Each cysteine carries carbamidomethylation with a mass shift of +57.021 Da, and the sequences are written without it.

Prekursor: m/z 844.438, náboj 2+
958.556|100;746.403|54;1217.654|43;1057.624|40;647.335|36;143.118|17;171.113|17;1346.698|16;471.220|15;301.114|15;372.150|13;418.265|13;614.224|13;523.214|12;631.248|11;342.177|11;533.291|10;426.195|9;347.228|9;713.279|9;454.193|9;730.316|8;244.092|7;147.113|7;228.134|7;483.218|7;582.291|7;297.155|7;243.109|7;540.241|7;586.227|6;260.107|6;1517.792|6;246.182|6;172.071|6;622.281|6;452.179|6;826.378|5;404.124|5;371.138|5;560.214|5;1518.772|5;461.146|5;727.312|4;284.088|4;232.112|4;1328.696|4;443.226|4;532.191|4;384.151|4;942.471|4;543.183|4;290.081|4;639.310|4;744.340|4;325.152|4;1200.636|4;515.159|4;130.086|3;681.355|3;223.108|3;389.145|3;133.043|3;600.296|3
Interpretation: VAGNECVIVVNDATVK (prob. 99%)
Monoisotopic mass: 1686.8611 Da
Matched intensity: 81%
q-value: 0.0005
Taxon: Legionella pneumophila
Order not fixed by the main ion series: V1-A2, I8-V9
Fragment ions:
- 147.113: y1 +K
- 246.182: y2 +V
- 347.228: y3 +T
- 418.265: y4 +A
- 533.291: y5 +D
- 647.335: y6 +N
- 746.403: y7 +V
- 958.556: y9 +IV
- 1057.624: y10 +V
- 1217.654: y11 +C
- 1346.698: y12 +E
- 171.113: b2 +VA
- 228.134: b3 +G
- 342.177: b4 +N
- 471.220: b5 +E
- 631.248: b6 +C
- 730.316: b7 +V
- 942.471: b9 +IV
- 130.086: y1-NH3
- 1200.636: y11-NH3
- 1328.696: y12-H2O
- 325.152: b4-NH3
- 454.193: b5-NH3
- 614.224: b6-NH3
- 826.378: b8-NH3
- 143.118: a2
- 443.226: a5
- 172.071: GN internal
- 232.112: CV-CO internal
- 243.109: AGN internal
- 244.092: NE internal
- 260.107: CV internal
- 290.081: EC internal
- 301.114: GNE internal
- 371.138: ECV-H2O internal
- 372.150: AGNE internal
- 389.145: ECV internal
- 404.124: NEC internal
- 461.146: GNEC internal
- 133.043: Imm-C(cam)

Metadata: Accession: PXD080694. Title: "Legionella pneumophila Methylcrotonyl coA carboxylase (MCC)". Species listed for the study: Legionella pneumophila subsp. pneumophila and Legionella pneumophila subsp. pneumophila str. Philadelphia 1. Sample conditions: strain: Philadelphia 1 (ATCC 33152); extract: StrepXT affinity purification, SDS-PAGE gel band. Digestion protease: trypsin. Mass spectrometer used: Orbitrap Exploris 240.